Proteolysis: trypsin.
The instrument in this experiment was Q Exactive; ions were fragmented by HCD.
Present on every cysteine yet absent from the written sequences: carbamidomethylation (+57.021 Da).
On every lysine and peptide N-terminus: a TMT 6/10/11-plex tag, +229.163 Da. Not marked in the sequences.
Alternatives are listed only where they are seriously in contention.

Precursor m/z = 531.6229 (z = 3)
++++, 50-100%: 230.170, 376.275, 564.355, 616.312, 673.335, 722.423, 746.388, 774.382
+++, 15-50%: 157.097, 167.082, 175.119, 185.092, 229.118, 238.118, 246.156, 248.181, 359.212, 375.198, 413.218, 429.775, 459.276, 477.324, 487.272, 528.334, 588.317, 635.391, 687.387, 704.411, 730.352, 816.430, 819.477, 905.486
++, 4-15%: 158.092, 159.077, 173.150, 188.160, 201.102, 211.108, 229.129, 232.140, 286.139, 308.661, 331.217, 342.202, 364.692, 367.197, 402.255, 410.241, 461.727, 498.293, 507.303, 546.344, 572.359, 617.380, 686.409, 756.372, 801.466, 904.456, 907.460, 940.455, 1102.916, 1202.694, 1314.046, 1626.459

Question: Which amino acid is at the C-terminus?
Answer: K, that is, lysine.

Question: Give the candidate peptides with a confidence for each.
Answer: EQEGTPSASTK (99%)

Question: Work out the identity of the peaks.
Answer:
mz,ion
157.097,PS-CO internal
159.077,GT internal
167.082,PS-H2O internal
185.092,PS internal
230.170,whole tag
286.139,TPS internal
331.217,a1
359.212,b1
376.275,y1
410.241,y6++
459.276,a2
477.324,y2
487.272,b2
546.344,y3-H2O
564.355,y3
588.317,a3
616.312,b3
617.380,y4-H2O
635.391,y4
673.335,b4
704.411,y5-H2O
722.423,y5
746.388,a5
756.372,b5-H2O
774.382,b5
801.466,y6-H2O
819.477,y6
940.455,b7-H2O
Looks chimeric with: TQLDEAR/2 at m/z 531.29, with y1 175.119, y2 246.156, y3 375.198, b3 572.359, b4 687.387, b5 816.430